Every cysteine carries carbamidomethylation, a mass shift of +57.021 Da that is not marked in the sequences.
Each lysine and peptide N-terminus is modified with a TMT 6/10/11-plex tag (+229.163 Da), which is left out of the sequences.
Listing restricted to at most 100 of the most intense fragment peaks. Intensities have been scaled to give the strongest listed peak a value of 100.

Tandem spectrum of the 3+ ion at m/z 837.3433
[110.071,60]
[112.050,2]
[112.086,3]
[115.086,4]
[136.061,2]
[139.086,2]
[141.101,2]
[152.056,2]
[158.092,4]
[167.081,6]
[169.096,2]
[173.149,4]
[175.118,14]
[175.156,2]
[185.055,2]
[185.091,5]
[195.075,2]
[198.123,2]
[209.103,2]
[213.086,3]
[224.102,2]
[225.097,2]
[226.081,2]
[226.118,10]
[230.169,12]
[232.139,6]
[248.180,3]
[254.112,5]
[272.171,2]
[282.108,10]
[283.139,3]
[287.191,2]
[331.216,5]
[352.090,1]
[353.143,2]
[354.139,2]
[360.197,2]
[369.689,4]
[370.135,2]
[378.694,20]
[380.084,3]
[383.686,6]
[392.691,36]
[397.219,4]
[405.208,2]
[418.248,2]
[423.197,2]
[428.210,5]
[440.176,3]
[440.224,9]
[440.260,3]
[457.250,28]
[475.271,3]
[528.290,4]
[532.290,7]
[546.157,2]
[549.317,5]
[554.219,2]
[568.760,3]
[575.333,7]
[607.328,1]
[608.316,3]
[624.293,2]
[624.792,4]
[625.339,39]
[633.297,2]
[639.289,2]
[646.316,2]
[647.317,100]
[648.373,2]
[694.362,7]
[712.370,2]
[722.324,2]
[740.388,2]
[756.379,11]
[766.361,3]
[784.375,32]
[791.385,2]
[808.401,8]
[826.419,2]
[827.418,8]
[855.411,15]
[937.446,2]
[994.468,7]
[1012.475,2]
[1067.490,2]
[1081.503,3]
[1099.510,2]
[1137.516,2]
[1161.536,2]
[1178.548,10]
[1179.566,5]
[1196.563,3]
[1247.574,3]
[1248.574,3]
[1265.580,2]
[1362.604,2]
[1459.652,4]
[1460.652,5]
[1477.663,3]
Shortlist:
1) TSGGDHAPDS[Phospho]PSGENS[Phospho]PAPQGR 60%
2) TSGGDHAPDS[Phospho]PS[Phospho]GENSPAPQGR 35%
Organism: Homo sapiens
Precursor neutral mass: 2509.008 Da
Assignments (first sequence):
mz,ion
647.317,b5+
110.071,imm. H
625.339,y6+
392.691,b6++
784.375,b6+
457.250,y4+
855.411,b7+
175.118,y1+
230.169,whole tag
756.379,a6+
1178.548,y12-H3PO4+
226.118,int(PQ)
440.224,y4-NH3+
827.418,a7+
808.401,y8-H3PO4+
694.362,y7-H3PO4+
994.468,y10-H3PO4+
532.290,b4+
383.686,b6-H2O++
232.139,y2+
167.081,int(PS-H2O)
428.210,b7++
331.216,b1+
185.091,int(PS)
158.092,y1-NH3+
528.290,y5+
1081.503,y11-H3PO4+
608.316,y6-NH3+
475.271,b3+
112.086,imm. R-NH3
380.084,int(PDS[Phospho])
213.086,int(PD)
766.361,b6-H2O+
568.760,b10-H3PO4++
283.139,int(PQG)
209.103,int(HA)
418.248,b2+
1067.490,b9+
937.446,y9-H3PO4+
169.096,int(AP)
198.123,int(PQ-CO)
360.197,y3+
141.101,int(AP-CO)
352.090,int(S[Phospho]PS)

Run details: Sample origin: Homo sapiens. Phosphoproteomics of three human biliary tract cancer cell lines treated briefly with the LAT1 inhibitor JPH203 versus untreated controls. Cells were treated for 15 or 30 minutes to find immediate phosphorylation signaling changes. The sample: material: biliary tract cancer cells; strain: KKU-100; time: 15 min; extract: Fe(III)-IMAC phosphopeptide enrichment. Protein cleavage by trypsin. These spectra were measured on Q Exactive.